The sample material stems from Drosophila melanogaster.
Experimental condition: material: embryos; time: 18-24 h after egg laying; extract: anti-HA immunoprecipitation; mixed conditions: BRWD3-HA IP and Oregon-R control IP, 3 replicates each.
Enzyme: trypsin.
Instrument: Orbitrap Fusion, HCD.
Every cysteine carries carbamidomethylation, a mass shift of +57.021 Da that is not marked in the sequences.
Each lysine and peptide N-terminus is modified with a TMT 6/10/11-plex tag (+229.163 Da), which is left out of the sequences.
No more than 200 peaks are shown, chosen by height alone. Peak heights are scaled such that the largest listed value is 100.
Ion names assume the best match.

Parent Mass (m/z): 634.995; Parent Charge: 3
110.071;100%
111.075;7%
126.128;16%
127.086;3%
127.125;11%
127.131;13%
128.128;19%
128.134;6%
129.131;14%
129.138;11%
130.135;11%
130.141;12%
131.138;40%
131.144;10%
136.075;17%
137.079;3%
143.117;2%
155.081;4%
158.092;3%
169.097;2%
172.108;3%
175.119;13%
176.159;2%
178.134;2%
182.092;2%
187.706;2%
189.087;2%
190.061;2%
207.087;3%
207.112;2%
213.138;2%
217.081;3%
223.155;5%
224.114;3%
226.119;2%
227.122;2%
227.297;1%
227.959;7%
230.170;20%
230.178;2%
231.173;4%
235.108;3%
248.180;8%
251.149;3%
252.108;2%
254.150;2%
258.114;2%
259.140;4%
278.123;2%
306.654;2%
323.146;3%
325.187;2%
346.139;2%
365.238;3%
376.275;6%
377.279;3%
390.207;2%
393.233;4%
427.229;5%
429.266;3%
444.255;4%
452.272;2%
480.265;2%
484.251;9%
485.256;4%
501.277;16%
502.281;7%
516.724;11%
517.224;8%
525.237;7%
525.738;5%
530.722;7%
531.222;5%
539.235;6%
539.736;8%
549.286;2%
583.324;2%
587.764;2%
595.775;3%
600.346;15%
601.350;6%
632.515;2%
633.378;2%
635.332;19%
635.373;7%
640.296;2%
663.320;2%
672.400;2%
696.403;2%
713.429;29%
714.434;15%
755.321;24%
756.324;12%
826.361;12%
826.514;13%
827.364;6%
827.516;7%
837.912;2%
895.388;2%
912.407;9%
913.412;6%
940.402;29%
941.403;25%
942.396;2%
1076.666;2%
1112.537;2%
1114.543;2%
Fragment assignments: 175.119 y1 +R; 444.255 y4 +PAT; 501.277 y5 +G; 600.346 y6 +V; 713.429 y7 +L; 826.514 y8 +L; 393.233 b1 +Y; 480.265 b2 +S; 640.296 b3 +C; 755.321 b4 +D; 826.361 b5 +A; 940.402 b6 +N; 539.235 b7^2 +H; 595.775 b8^2 +L; 158.092 y1-NH3; 259.140 y2-NH3; 427.229 y4-NH3; 484.251 y5-NH3; 583.324 y6-NH3; 696.403 y7-NH3; 530.722 b7-NH3^2; 365.238 a1; 452.272 a2; 912.407 a6; 127.086 internal GP-CO; 155.081 internal GP; 169.097 internal PA; 223.155 internal HL-CO; 224.114 internal NH-CO; 226.119 internal GPA; 251.149 internal HL; 252.108 internal NH; 254.150 internal VGP; 323.146 internal ANH; 325.187 internal VGPA; 110.071 H immonium; 136.075 Y immonium; 230.170 tag ion; 126.128 reporter; 127.125 reporter; 127.131 reporter; 128.128 reporter; 128.134 reporter; 129.131 reporter; 129.138 reporter; 130.135 reporter; 130.141 reporter; 131.138 reporter; 131.144 reporter; 111.075 H immonium iso1; 137.079 Y immonium iso1; 231.173 tag ion iso1; 485.256 y5-NH3 iso1; 502.281 y5 iso1; 531.222 b7-NH3^2 iso1; 601.350 y6 iso1; 714.434 y7 iso1; 756.324 b4 iso1; 827.364 b5 iso1; 827.516 y8 iso1; 913.412 a6 iso1; 941.403 b6 iso1
Putative peptide: YSCDANHLLVGPATR
Match probability: 99%
PTMs: only the fixed ones; Theoretical neutral mass: 1901.9621 Da; Matched intensity: 80%; Cleavages seen: 12 of 14; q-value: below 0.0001; Source protein: Uncharacterized protein, isoform B (CT26106, A8JUX3); Residues: 406-420; Order taken from the database: P12-T14